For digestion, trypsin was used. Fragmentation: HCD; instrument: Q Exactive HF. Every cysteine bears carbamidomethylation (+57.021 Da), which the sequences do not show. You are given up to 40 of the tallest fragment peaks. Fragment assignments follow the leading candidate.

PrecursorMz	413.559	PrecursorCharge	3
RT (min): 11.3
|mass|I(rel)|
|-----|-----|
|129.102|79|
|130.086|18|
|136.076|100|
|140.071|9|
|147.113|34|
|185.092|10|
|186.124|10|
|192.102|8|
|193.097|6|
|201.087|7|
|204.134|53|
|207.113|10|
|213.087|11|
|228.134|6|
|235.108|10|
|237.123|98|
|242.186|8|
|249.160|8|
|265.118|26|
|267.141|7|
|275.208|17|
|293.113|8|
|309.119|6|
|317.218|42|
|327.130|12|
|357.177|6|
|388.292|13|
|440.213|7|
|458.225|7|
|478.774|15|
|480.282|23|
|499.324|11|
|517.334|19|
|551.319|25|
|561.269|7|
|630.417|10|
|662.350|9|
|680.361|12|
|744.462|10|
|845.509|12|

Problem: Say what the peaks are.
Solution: 147.113 y_1 +K, 275.208 y_2 +K, 388.292 y_3 +I, 517.334 y_4 +E, 630.417 y_5 +L, 744.462 y_6 +N, 845.509 y_7 +T, 265.118 b_2 +TY, 129.102 y_1-H2O, 130.086 y_1-NH3, 499.324 y_4-H2O, 478.774 y_8-H2O 2+, 237.123 a_2, 228.134 internal NL, 242.186 internal IK, 293.113 internal YE, 357.177 internal NLE, 458.225 internal ETNL, 136.076 imm Y

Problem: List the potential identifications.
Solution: TYETNLEIKK 99%

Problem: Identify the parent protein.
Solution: NACHT, LRR and PYD domains-containing protein 7 (NLRP7, Q8WX94), residues 940 to 949.

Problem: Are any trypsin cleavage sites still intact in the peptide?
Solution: 1 skipped, after K9.

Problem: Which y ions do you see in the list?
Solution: y1, y2, y3, y4, y5, y6 and y7.

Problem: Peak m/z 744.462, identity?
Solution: m/z 744.462 corresponds to y_6, i.e. the last 6 residues (NLEIKK), charge 1+.